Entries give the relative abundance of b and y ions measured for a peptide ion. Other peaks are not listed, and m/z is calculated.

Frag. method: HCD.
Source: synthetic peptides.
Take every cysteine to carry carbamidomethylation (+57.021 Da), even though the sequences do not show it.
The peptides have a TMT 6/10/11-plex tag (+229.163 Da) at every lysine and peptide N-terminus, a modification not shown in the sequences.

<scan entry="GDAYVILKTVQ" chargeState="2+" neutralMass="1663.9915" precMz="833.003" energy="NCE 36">
<ms2>
<pt mz="147.076" intensity="110" label="y1"/>
<pt mz="287.192" intensity="90" label="b1"/>
<pt mz="402.219" intensity="890" label="b2"/>
<pt mz="473.256" intensity="340" label="b3"/>
<pt mz="636.319" intensity="720" label="b4"/>
<pt mz="659.910" intensity="1000" label="b8²⁺"/>
<pt mz="704.450" intensity="430" label="y4"/>
<pt mz="710.434" intensity="990" label="b9²⁺"/>
<pt mz="735.387" intensity="840" label="b5"/>
<pt mz="759.968" intensity="620" label="b10²⁺"/>
<pt mz="817.534" intensity="370" label="y5"/>
<pt mz="848.472" intensity="690" label="b6"/>
<pt mz="930.619" intensity="260" label="y6"/>
<pt mz="961.556" intensity="360" label="b7"/>
<pt mz="1029.687" intensity="160" label="y7"/>
<pt mz="1192.750" intensity="80" label="y8"/>
<pt mz="1263.787" intensity="170" label="y9"/>
<pt mz="1378.814" intensity="20" label="y10"/>
</ms2>
</scan>

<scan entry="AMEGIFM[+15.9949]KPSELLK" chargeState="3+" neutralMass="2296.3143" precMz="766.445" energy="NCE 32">
<ms2>
<pt mz="301.207" intensity="300" label="b1"/>
<pt mz="376.276" intensity="440" label="y1"/>
<pt mz="432.248" intensity="180" label="b2"/>
<pt mz="458.289" intensity="30" label="y6²⁺"/>
<pt mz="489.360" intensity="200" label="y2"/>
<pt mz="561.290" intensity="310" label="b3"/>
<pt mz="602.444" intensity="250" label="y3"/>
<pt mz="618.312" intensity="140" label="b4"/>
<pt mz="636.918" intensity="290" label="y7²⁺"/>
<pt mz="691.882" intensity="630" label="b8²⁺"/>
<pt mz="710.436" intensity="80" label="y8²⁺"/>
<pt mz="740.409" intensity="60" label="b9²⁺"/>
<pt mz="783.970" intensity="160" label="y9²⁺"/>
<pt mz="818.518" intensity="100" label="y5"/>
<pt mz="840.512" intensity="20" label="y10²⁺"/>
<pt mz="848.446" intensity="180" label="b11²⁺"/>
<pt mz="869.023" intensity="220" label="y11²⁺"/>
<pt mz="878.464" intensity="150" label="b6"/>
<pt mz="904.988" intensity="100" label="b12²⁺"/>
<pt mz="915.571" intensity="1000" label="y6"/>
<pt mz="933.544" intensity="100" label="y12²⁺"/>
<pt mz="961.530" intensity="170" label="b13²⁺"/>
<pt mz="999.064" intensity="170" label="y13²⁺"/>
<pt mz="1025.500" intensity="50" label="b7"/>
<pt mz="1272.829" intensity="30" label="y7"/>
</ms2>
</scan>

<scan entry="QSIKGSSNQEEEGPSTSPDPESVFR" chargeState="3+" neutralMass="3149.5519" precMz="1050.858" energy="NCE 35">
<ms2>
<pt mz="175.119" intensity="60" label="y1"/>
<pt mz="322.187" intensity="20" label="y2"/>
<pt mz="358.229" intensity="60" label="b1"/>
<pt mz="421.256" intensity="10" label="y3"/>
<pt mz="445.261" intensity="30" label="b2"/>
<pt mz="458.305" intensity="40" label="b4²⁺"/>
<pt mz="486.816" intensity="10" label="b5²⁺"/>
<pt mz="508.288" intensity="100" label="y4"/>
<pt mz="530.332" intensity="40" label="b6²⁺"/>
<pt mz="558.345" intensity="30" label="b3"/>
<pt mz="573.848" intensity="30" label="b7²⁺"/>
<pt mz="630.869" intensity="70" label="b8²⁺"/>
<pt mz="659.817" intensity="10" label="y12²⁺"/>
<pt mz="694.899" intensity="100" label="b9²⁺"/>
<pt mz="734.383" intensity="1000" label="y6"/>
<pt mz="759.420" intensity="210" label="b10²⁺"/>
<pt mz="823.941" intensity="220" label="b11²⁺"/>
<pt mz="849.410" intensity="10" label="y7"/>
<pt mz="888.462" intensity="260" label="b12²⁺"/>
<pt mz="915.603" intensity="30" label="b4"/>
<pt mz="916.973" intensity="160" label="b13²⁺"/>
<pt mz="946.463" intensity="140" label="y8"/>
<pt mz="965.500" intensity="20" label="b14²⁺"/>
<pt mz="972.624" intensity="10" label="b5"/>
<pt mz="1009.016" intensity="50" label="b15²⁺"/>
<pt mz="1033.495" intensity="90" label="y9"/>
<pt mz="1103.055" intensity="40" label="b17²⁺"/>
<pt mz="1134.543" intensity="50" label="y10"/>
<pt mz="1146.688" intensity="10" label="b7"/>
<pt mz="1209.095" intensity="210" label="b19²⁺"/>
<pt mz="1221.575" intensity="40" label="y11"/>
<pt mz="1260.731" intensity="20" label="b8"/>
<pt mz="1297.114" intensity="10" label="y22²⁺"/>
<pt mz="1318.627" intensity="90" label="y12"/>
<pt mz="1375.649" intensity="130" label="y13"/>
<pt mz="1388.790" intensity="20" label="b9"/>
<pt mz="1397.172" intensity="20" label="y24²⁺"/>
<pt mz="1488.727" intensity="30" label="b24²⁺"/>
<pt mz="1504.691" intensity="40" label="y14"/>
<pt mz="1517.832" intensity="20" label="b10"/>
<pt mz="1633.734" intensity="20" label="y15"/>
<pt mz="1646.875" intensity="20" label="b11"/>
<pt mz="1775.918" intensity="20" label="b12"/>
</ms2>
</scan>

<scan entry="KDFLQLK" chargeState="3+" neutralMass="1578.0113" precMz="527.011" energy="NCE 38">
<ms2>
<pt mz="294.218" intensity="40" label="b1²⁺"/>
<pt mz="351.731" intensity="1000" label="b2²⁺"/>
<pt mz="376.276" intensity="220" label="y1"/>
<pt mz="425.265" intensity="220" label="b3²⁺"/>
<pt mz="481.807" intensity="150" label="b4²⁺"/>
<pt mz="489.360" intensity="170" label="y2"/>
<pt mz="545.837" intensity="260" label="b5²⁺"/>
<pt mz="587.428" intensity="10" label="b1"/>
<pt mz="602.379" intensity="50" label="b6²⁺"/>
<pt mz="617.418" intensity="120" label="y3"/>
<pt mz="702.455" intensity="60" label="b2"/>
<pt mz="730.502" intensity="50" label="y4"/>
<pt mz="849.523" intensity="20" label="b3"/>
<pt mz="877.571" intensity="80" label="y5"/>
<pt mz="962.608" intensity="20" label="b4"/>
<pt mz="992.598" intensity="20" label="y6"/>
<pt mz="1090.666" intensity="20" label="b5"/>
</ms2>
</scan>

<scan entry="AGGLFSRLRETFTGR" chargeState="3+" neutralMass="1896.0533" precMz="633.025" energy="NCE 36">
<ms2>
<pt mz="120.081" intensity="461" label="imm(F)"/>
<pt mz="175.119" intensity="1000" label="y1"/>
<pt mz="232.140" intensity="77" label="y2"/>
<pt mz="301.207" intensity="385" label="b1"/>
<pt mz="415.250" intensity="154" label="b3"/>
<pt mz="459.772" intensity="231" label="b7²⁺"/>
<pt mz="480.257" intensity="77" label="y4"/>
<pt mz="490.270" intensity="154" label="y8²⁺"/>
<pt mz="528.334" intensity="385" label="b4"/>
<pt mz="594.364" intensity="154" label="b9²⁺"/>
<pt mz="658.885" intensity="77" label="b10²⁺"/>
<pt mz="675.403" intensity="231" label="b5"/>
<pt mz="710.347" intensity="231" label="y6"/>
<pt mz="798.934" intensity="77" label="y14²⁺"/>
<pt mz="861.978" intensity="539" label="b14²⁺"/>
</ms2>
</scan>

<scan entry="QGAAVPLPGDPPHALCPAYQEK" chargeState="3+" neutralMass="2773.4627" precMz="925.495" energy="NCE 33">
<ms2>
<pt mz="358.229" intensity="100" label="b1"/>
<pt mz="376.276" intensity="150" label="y1"/>
<pt mz="415.250" intensity="40" label="b2"/>
<pt mz="482.769" intensity="20" label="y6²⁺"/>
<pt mz="486.287" intensity="120" label="b3"/>
<pt mz="505.318" intensity="90" label="y2"/>
<pt mz="557.324" intensity="420" label="b4"/>
<pt mz="562.784" intensity="10" label="y7²⁺"/>
<pt mz="633.377" intensity="100" label="y3"/>
<pt mz="656.393" intensity="950" label="b5"/>
<pt mz="723.374" intensity="190" label="y10²⁺"/>
<pt mz="733.901" intensity="150" label="b13²⁺"/>
<pt mz="753.446" intensity="30" label="b6"/>
<pt mz="769.420" intensity="130" label="b14²⁺"/>
<pt mz="771.900" intensity="100" label="y11²⁺"/>
<pt mz="796.440" intensity="70" label="y4"/>
<pt mz="820.427" intensity="1000" label="y12²⁺"/>
<pt mz="825.962" intensity="80" label="b15²⁺"/>
<pt mz="866.530" intensity="290" label="b7"/>
<pt mz="905.977" intensity="40" label="b16²⁺"/>
<pt mz="954.977" intensity="70" label="y15²⁺"/>
<pt mz="964.530" intensity="390" label="y6"/>
<pt mz="1020.604" intensity="10" label="b9"/>
<pt mz="1060.046" intensity="30" label="y17²⁺"/>
<pt mz="1124.561" intensity="160" label="y7"/>
<pt mz="1135.631" intensity="350" label="b10"/>
<pt mz="1237.645" intensity="100" label="y8"/>
<pt mz="1308.682" intensity="80" label="y9"/>
<pt mz="1445.741" intensity="30" label="y10"/>
<pt mz="1542.794" intensity="20" label="y11"/>
<pt mz="1639.846" intensity="10" label="y12"/>
</ms2>
</scan>

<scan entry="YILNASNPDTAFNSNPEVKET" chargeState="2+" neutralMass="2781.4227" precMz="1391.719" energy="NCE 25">
<ms2>
<pt mz="393.234" intensity="170" label="b1"/>
<pt mz="506.318" intensity="240" label="b2"/>
<pt mz="606.366" intensity="280" label="y3"/>
<pt mz="619.402" intensity="270" label="b3"/>
<pt mz="705.434" intensity="160" label="y4"/>
<pt mz="733.445" intensity="220" label="b4"/>
<pt mz="804.482" intensity="390" label="b5"/>
<pt mz="891.514" intensity="270" label="b6"/>
<pt mz="931.530" intensity="700" label="y6"/>
<pt mz="1005.557" intensity="1000" label="b7"/>
<pt mz="1045.573" intensity="200" label="y7"/>
<pt mz="1132.605" intensity="300" label="y8"/>
<pt mz="1139.063" intensity="60" label="y19²⁺"/>
<pt mz="1217.636" intensity="600" label="b9"/>
<pt mz="1246.648" intensity="260" label="y9"/>
<pt mz="1267.668" intensity="310" label="b19²⁺"/>
<pt mz="1318.684" intensity="150" label="b10"/>
<pt mz="1332.189" intensity="380" label="b20²⁺"/>
<pt mz="1464.753" intensity="120" label="y11"/>
<pt mz="1536.790" intensity="120" label="b12"/>
<pt mz="1565.801" intensity="240" label="y12"/>
<pt mz="1650.833" intensity="70" label="b13"/>
<pt mz="1777.881" intensity="250" label="y14"/>
<pt mz="1851.907" intensity="70" label="b15"/>
</ms2>
</scan>

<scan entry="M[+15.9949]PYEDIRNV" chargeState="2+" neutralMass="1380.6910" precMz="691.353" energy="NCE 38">
<ms2>
<pt mz="232.129" intensity="36" label="y2"/>
<pt mz="377.206" intensity="145" label="b1"/>
<pt mz="388.230" intensity="36" label="y3"/>
<pt mz="501.314" intensity="1000" label="y4"/>
<pt mz="575.792" intensity="12" label="b7²⁺"/>
<pt mz="616.341" intensity="60" label="y5"/>
<pt mz="637.322" intensity="12" label="b3"/>
<pt mz="766.364" intensity="12" label="b4"/>
<pt mz="881.391" intensity="96" label="b5"/>
<pt mz="1005.500" intensity="181" label="y8"/>
</ms2>
</scan>

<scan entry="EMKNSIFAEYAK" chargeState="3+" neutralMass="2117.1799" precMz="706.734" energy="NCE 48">
<ms2>
<pt mz="359.213" intensity="970" label="b1"/>
<pt mz="376.276" intensity="1000" label="y1"/>
<pt mz="424.259" intensity="190" label="b3²⁺"/>
<pt mz="447.313" intensity="760" label="y2"/>
<pt mz="481.281" intensity="650" label="b4²⁺"/>
<pt mz="490.253" intensity="380" label="b2"/>
<pt mz="524.797" intensity="920" label="b5²⁺"/>
<pt mz="581.339" intensity="250" label="b6²⁺"/>
<pt mz="610.376" intensity="330" label="y3"/>
<pt mz="654.873" intensity="220" label="b7²⁺"/>
<pt mz="690.391" intensity="240" label="b8²⁺"/>
<pt mz="739.419" intensity="120" label="y4"/>
<pt mz="810.456" intensity="150" label="y5"/>
<pt mz="847.511" intensity="100" label="b3"/>
<pt mz="957.524" intensity="100" label="y6"/>
<pt mz="961.554" intensity="100" label="b4"/>
<pt mz="1048.586" intensity="90" label="b5"/>
</ms2>
</scan>

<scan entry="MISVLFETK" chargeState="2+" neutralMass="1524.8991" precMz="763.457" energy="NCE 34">
<ms2>
<pt mz="361.211" intensity="1000" label="b1"/>
<pt mz="376.276" intensity="390" label="y1"/>
<pt mz="474.295" intensity="730" label="b2"/>
<pt mz="477.323" intensity="680" label="y2"/>
<pt mz="561.327" intensity="520" label="b3"/>
<pt mz="606.366" intensity="400" label="y3"/>
<pt mz="660.395" intensity="580" label="b4"/>
<pt mz="753.434" intensity="710" label="y4"/>
<pt mz="773.479" intensity="630" label="b5"/>
<pt mz="866.518" intensity="510" label="y5"/>
<pt mz="920.548" intensity="170" label="b6"/>
<pt mz="965.587" intensity="150" label="y6"/>
<pt mz="1049.590" intensity="240" label="b7"/>
<pt mz="1052.619" intensity="420" label="y7"/>
<pt mz="1150.638" intensity="80" label="b8"/>
<pt mz="1165.703" intensity="250" label="y8"/>
</ms2>
</scan>

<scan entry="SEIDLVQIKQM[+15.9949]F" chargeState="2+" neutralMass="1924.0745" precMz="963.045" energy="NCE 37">
<ms2>
<pt mz="317.202" intensity="140" label="b1"/>
<pt mz="446.245" intensity="450" label="b2"/>
<pt mz="559.329" intensity="160" label="b3"/>
<pt mz="674.356" intensity="1000" label="b4"/>
<pt mz="742.958" intensity="410" label="b9²⁺"/>
<pt mz="787.440" intensity="450" label="b5"/>
<pt mz="806.987" intensity="280" label="b10²⁺"/>
<pt mz="880.505" intensity="10" label="b11²⁺"/>
<pt mz="886.508" intensity="520" label="b6"/>
<pt mz="911.522" intensity="30" label="y5"/>
<pt mz="1014.567" intensity="420" label="b7"/>
<pt mz="1039.581" intensity="50" label="y6"/>
<pt mz="1127.651" intensity="190" label="b8"/>
<pt mz="1138.649" intensity="20" label="y7"/>
<pt mz="1251.733" intensity="20" label="y8"/>
<pt mz="1366.760" intensity="20" label="y9"/>
<pt mz="1484.909" intensity="20" label="b9"/>
</ms2>
</scan>

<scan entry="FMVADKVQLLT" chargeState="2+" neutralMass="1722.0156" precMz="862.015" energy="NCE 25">
<ms2>
<pt mz="377.239" intensity="60" label="b1"/>
<pt mz="474.292" intensity="10" label="y4"/>
<pt mz="508.279" intensity="40" label="b2"/>
<pt mz="575.838" intensity="30" label="b6²⁺"/>
<pt mz="607.348" intensity="50" label="b3"/>
<pt mz="625.373" intensity="100" label="b7²⁺"/>
<pt mz="678.385" intensity="30" label="b4"/>
<pt mz="689.402" intensity="230" label="b8²⁺"/>
<pt mz="745.944" intensity="470" label="b9²⁺"/>
<pt mz="793.412" intensity="130" label="b5"/>
<pt mz="802.486" intensity="1000" label="b10²⁺"/>
<pt mz="930.619" intensity="120" label="y6"/>
<pt mz="1045.646" intensity="30" label="y7"/>
<pt mz="1116.683" intensity="40" label="y8"/>
<pt mz="1215.751" intensity="20" label="y9"/>
<pt mz="1249.738" intensity="20" label="b7"/>
<pt mz="1346.792" intensity="20" label="y10"/>
</ms2>
</scan>

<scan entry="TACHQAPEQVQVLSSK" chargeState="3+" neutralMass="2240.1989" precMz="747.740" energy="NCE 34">
<ms2>
<pt mz="331.218" intensity="28" label="b1"/>
<pt mz="350.176" intensity="111" label="b4²⁺"/>
<pt mz="376.276" intensity="222" label="y1"/>
<pt mz="402.255" intensity="56" label="b2"/>
<pt mz="414.205" intensity="750" label="b5²⁺"/>
<pt mz="449.724" intensity="694" label="b6²⁺"/>
<pt mz="463.308" intensity="333" label="y2"/>
<pt mz="498.250" intensity="28" label="b7²⁺"/>
<pt mz="550.340" intensity="972" label="y3"/>
<pt mz="562.286" intensity="167" label="b3"/>
<pt mz="562.771" intensity="306" label="b8²⁺"/>
<pt mz="626.801" intensity="861" label="b9²⁺"/>
<pt mz="663.424" intensity="1000" label="y4"/>
<pt mz="672.390" intensity="83" label="y10²⁺"/>
<pt mz="676.335" intensity="556" label="b10²⁺"/>
<pt mz="699.345" intensity="333" label="b4"/>
<pt mz="740.364" intensity="667" label="b11²⁺"/>
<pt mz="762.492" intensity="528" label="y5"/>
<pt mz="789.898" intensity="167" label="b12²⁺"/>
<pt mz="827.403" intensity="417" label="b5"/>
<pt mz="890.551" intensity="389" label="y6"/>
<pt mz="898.440" intensity="667" label="b6"/>
<pt mz="989.619" intensity="139" label="y7"/>
<pt mz="1117.678" intensity="56" label="y8"/>
<pt mz="1124.536" intensity="56" label="b8"/>
<pt mz="1343.773" intensity="83" label="y10"/>
</ms2>
</scan>